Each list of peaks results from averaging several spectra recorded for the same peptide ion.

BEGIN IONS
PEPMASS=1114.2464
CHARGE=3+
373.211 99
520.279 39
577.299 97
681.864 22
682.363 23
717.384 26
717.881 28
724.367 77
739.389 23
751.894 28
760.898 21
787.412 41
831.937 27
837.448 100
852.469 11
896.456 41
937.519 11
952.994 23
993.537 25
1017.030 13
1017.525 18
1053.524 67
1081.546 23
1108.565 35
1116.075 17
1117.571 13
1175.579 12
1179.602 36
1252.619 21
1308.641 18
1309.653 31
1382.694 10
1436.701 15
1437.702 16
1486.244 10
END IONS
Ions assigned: 373.21 y3 +PTR, 520.28 y4 +F, 577.30 y5 +G, 724.37 y6 +F, 837.45 y7 +L, 993.54 y9 +GV, 1108.57 y10 +D, 1179.60 y11 +A, 1308.64 y12 +E, 1436.70 y13 +Q, 1053.52 b10, 681.86 b13 2+ +PVI, 717.38 b14 2+ +A, 760.90 b15 2+ +S, 831.94 b17 2+ +AA, 896.46 b18 2+ +E, 952.99 b19 2+ +L, 1017.03 b20 2+ +Q, 1081.55 b21 2+ +E, 1252.62 b25 2+, 1382.69 b27 2+ +LF, 751.89 b15-H2O 2+, 787.41 b16-H2O 2+, 682.36 b13 2+ isotope, 717.88 b14 2+ isotope, 1017.53 b20 2+ isotope, 1437.70 y13 isotope
Possible identities: {"M(+15.99)QAPVKDPAVPVIASAAELQEADGVLFGFPTR": "99%"}
Monoisotopic mass: 3339.7173 Da | Backbone bonds with an ion: 16 of 31 | Order not fixed by the main ion series: M1-V10, P11-I13, G24-V25, P30-R32

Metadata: Sampled organism(s): Zea mays. Fragmentation | CID.